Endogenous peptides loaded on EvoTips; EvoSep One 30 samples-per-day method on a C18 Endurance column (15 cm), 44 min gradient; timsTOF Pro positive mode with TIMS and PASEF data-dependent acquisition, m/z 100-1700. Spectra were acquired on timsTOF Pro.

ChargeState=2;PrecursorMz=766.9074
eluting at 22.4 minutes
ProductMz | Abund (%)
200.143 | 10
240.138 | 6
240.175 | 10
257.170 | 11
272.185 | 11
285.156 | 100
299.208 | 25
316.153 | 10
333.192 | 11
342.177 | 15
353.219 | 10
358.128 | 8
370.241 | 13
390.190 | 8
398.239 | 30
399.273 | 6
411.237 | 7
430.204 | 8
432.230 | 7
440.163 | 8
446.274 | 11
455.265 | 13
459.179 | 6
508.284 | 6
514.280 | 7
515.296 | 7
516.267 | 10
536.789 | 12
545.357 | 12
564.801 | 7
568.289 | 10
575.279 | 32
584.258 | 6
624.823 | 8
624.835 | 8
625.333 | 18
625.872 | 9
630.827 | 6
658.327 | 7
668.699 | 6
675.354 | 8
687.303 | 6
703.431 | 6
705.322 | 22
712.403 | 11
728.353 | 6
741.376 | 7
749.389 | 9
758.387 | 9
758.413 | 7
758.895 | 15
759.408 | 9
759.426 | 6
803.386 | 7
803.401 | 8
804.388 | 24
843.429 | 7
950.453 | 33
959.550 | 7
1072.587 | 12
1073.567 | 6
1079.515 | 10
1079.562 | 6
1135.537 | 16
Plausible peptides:
1) GQVLGKFVENADGAK (prob. 0.99)
Mods: none
Elemental formula: C67H109N19O22
Mass error: +0.5 ppm
Backbone bonds with an ion: 8 of 14
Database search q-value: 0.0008
From protein: Late embryogenesis abundant protein D-34-like isoform X1 (LOC101495601, A0A1S3DX03)
Protein positions: 105-119
Cleavage: one end was not made by the enzyme
Residues the ladder does not order: G1-V3, V8-E9, A11-G13, A14-K15
Ions assigned:
285.156,b3
299.208,internal LGK
333.192,internal GKF
398.239,b4
446.274,internal LGKF
455.265,b5
536.789,b10(2+)
568.289,y11(2+)
575.279,y6
624.835,y12(2+)
658.327,b13(2+)
687.303,y7-NH3
712.403,b7-H2O
758.387,prec-NH3(2+)
758.895,prec-NH3(2+) M+1
803.386,y8
950.453,y9
1072.587,b10